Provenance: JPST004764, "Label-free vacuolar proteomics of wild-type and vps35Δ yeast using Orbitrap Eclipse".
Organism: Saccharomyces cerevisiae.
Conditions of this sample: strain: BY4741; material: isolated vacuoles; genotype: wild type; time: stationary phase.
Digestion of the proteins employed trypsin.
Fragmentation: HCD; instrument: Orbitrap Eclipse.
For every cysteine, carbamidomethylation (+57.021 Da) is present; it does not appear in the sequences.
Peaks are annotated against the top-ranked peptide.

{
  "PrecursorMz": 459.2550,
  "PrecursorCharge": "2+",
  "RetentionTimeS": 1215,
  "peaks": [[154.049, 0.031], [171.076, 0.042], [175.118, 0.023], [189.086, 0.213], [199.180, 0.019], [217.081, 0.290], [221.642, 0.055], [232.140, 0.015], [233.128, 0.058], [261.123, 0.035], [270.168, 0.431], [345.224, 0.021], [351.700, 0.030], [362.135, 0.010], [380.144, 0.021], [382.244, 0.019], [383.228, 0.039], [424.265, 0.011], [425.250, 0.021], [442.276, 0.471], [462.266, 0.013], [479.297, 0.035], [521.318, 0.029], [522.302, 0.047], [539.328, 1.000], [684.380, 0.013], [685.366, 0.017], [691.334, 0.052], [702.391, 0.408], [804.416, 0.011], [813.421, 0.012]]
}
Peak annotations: 175.118 = y1 +R; 462.266 = y4 +SLS; 691.334 = y6 +ND; 804.416 = y7 +L; 199.180 = a2
Peptide: LLNDSLSR
Est. probability: 90%
Modified residues: none
Chemical formula: C38H68N12O14
Calculated mass: 916.4978 Da
Precursor mass error: -2.6 ppm
Intensity explained: 3%
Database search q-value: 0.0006
Taxon: Saccharomyces cerevisiae
Measured neutral mass: 916.495 Da